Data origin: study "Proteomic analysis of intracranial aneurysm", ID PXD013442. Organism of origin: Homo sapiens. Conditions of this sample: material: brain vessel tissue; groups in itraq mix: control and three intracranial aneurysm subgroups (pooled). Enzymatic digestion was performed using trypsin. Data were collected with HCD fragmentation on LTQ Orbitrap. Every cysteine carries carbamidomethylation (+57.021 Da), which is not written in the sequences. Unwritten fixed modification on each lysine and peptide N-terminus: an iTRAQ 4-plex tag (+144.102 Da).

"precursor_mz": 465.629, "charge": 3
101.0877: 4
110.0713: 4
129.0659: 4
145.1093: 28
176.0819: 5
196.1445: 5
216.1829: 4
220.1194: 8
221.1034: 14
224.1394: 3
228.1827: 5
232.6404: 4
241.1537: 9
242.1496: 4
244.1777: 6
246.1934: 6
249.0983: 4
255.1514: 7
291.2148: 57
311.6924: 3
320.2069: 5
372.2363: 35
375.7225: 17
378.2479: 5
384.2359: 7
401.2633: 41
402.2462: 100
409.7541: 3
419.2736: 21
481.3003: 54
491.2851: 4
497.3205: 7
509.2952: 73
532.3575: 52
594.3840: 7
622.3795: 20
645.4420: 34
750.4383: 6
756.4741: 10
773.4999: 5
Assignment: VQHIQLLQK, firm, 99%
Modifications: only the fixed ones
Formula: C58[13C]6H111N17[15N]2O15
Monoisotopic mass: 1393.8649 Da
Intensity explained: 86%
Cleavages seen: 8 of 8
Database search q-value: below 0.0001
From protein: Fibrinogen alpha chain (FGA, P02671)
Neutral mass: 1393.865 Da
Explained peaks:
mz,ion
110.0713,imm. H
145.1093,tag ion
216.1829,a1
242.1496,internal IQ
244.1777,b1
255.1514,b3 2+
291.2148,y1
311.6924,b4 2+
372.2363,b2
375.7225,b5 2+
401.2633,y2-H2O
402.2462,y2-NH3
419.2736,y2
481.3003,a3
491.2851,b3-H2O
509.2952,b3
532.3575,y3
594.3840,a4
622.3795,b4
645.4420,y4
750.4383,b5
756.4741,y5-NH3
773.4999,y5